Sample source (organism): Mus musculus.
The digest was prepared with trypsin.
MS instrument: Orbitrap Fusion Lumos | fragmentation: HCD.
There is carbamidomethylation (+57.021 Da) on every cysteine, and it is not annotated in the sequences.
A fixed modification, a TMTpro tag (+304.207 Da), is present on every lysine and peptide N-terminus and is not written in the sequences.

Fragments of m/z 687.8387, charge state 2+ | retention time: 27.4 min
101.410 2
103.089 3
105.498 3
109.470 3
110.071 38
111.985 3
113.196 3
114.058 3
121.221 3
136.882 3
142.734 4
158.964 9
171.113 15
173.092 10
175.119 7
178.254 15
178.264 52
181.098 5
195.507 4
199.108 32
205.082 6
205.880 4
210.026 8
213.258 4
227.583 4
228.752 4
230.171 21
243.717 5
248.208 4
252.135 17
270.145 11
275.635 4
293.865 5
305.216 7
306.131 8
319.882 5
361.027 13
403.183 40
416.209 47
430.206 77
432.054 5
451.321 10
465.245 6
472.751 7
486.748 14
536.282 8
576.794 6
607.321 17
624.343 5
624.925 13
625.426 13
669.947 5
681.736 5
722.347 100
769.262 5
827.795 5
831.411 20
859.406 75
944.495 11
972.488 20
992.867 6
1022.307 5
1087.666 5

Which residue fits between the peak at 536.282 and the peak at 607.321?
For a gap of 71.039, the match is alanine (A), with residue mass 71.037.

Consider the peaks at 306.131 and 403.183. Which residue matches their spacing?
The match is proline (P): gap 97.052, residue mass 97.053.

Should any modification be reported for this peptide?
None.

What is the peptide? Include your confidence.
{"CAADHLPTAD": 0.99}

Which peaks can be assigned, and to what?
b4 (722.347), b5^2+ (430.206), b5 (859.406), y4 (403.183), imm. H (110.071), internal-PT (199.108), b6 (972.488), a5 (831.411), b3 (607.321), internal-PTA-H2O (252.135), internal-PT-CO (171.113), b6^2+ (486.748), internal-PTA (270.145), a6 (944.495), internal-TA (173.092), b2 (536.282), y3 (306.131), whole tag (305.216), b1 (465.245), y2 (205.082), b8-H2O^2+ (576.794), internal-PT-H2O (181.098)